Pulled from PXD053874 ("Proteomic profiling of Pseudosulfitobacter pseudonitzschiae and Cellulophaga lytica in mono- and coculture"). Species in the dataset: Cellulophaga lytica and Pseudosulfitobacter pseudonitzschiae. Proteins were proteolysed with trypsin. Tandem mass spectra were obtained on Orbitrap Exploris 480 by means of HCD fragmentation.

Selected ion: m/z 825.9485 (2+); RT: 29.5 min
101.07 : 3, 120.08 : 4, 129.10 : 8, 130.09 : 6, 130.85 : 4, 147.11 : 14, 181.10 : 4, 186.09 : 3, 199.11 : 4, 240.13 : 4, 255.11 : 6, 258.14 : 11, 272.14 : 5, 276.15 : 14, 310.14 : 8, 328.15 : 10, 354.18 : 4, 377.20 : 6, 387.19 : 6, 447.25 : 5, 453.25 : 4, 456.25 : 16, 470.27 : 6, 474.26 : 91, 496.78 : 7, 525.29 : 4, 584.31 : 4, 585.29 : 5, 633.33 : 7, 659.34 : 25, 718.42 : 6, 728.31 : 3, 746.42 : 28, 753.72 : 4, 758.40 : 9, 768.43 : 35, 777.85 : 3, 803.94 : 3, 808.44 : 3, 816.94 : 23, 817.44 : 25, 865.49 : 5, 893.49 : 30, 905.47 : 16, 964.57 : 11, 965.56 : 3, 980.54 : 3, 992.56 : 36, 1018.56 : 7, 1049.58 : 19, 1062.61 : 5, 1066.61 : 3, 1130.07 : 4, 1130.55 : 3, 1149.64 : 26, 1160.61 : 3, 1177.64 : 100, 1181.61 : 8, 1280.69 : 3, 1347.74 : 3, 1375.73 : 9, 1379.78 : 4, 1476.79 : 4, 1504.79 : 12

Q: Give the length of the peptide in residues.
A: Length: 14 residues.

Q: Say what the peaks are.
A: 1177.64 b10 | 474.26 y4 | 992.56 b8 | 768.43 y13^2+ | 893.49 b7 | 746.42 b6 | 1149.64 a10 | 817.44 parent-NH3^2+ | 659.34 y6 | 816.94 parent-H2O^2+ | 1049.58 b9 | 456.25 y4-H2O | 905.47 y8 | 147.11 y1 | 276.15 y2 | 1504.79 b13 | 258.14 y2-H2O | 328.15 int(PTE) | 758.40 y7 | 1375.73 b12 | 310.14 int(PTE-H2O) | 129.10 y1-H2O | 1181.61 y10 | 633.33 b5 | 496.78 b8^2+ | 1018.56 y9 | 255.11 b2-NH3 | 130.09 y1-NH3 | 470.27 b4 | 377.20 y3 | 272.14 b2 | 585.29 y5-NH3 | 865.49 a7 | 447.25 b7^2+ | 354.18 b3-NH3 | 181.10 int(PT-H2O) | 120.08 immonium F | 1476.79 a13 | 584.31 y5-H2O | 199.11 int(PT) | 525.29 b9^2+ | 1347.74 a12 | 186.09 int(GQ) | 101.07 immonium Q | 1160.61 b10-NH3 | 1280.69 y11

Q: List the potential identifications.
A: DRVVYIFVGQPTEK (0.99)